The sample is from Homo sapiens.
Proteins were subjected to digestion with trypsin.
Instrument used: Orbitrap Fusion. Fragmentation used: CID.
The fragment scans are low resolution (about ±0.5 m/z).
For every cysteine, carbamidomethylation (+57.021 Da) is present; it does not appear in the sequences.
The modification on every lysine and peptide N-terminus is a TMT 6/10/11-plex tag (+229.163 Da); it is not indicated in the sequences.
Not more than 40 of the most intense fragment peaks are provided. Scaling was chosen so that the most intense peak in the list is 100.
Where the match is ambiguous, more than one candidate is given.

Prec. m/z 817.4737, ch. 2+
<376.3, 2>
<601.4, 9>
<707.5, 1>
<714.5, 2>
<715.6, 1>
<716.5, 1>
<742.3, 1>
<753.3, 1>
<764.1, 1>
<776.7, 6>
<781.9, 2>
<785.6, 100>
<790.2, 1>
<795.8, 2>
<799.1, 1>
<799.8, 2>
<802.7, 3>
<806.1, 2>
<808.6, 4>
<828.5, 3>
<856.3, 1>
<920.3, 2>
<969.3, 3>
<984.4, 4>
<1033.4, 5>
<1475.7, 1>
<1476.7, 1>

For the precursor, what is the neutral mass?
The neutral mass is 1632.933 Da, from (m/z − 1.00728) × 2.

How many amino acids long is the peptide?
A total of 11 residues.

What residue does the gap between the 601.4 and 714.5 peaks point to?
The gap amounts to 113.1; the matching residue is leucine or isoleucine (L/I) at residue mass 113.1.

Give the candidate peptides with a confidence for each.
  SSM[Oxidation]VGVNLPQK | very high

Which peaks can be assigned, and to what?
{"y3": 601.4, "y4": 714.5, "p-H2O^2": 808.6, "y5": 828.5, "y7": 984.4, "b8": 1033.4}

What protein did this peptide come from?
Phosphoglycerate kinase 1 (PGK1, P00558), residues 174 to 184.